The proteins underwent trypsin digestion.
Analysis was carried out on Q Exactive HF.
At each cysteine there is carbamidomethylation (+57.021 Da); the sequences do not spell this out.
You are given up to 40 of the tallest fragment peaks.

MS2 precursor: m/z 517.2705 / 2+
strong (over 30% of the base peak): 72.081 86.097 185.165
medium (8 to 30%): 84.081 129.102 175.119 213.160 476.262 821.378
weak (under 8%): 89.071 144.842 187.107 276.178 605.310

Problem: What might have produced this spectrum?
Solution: LVTDEMVAR, probability 99%

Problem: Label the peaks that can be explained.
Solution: imm V at 72.081, imm L/I at 86.097, y1 at 175.119, a2 at 185.165, b2 at 213.160, y4 at 476.262, y5 at 605.310, y7 at 821.378

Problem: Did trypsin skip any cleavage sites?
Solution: None present.

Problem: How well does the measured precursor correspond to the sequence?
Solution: The computed m/z is 517.2710; the error is therefore -0.9 ppm.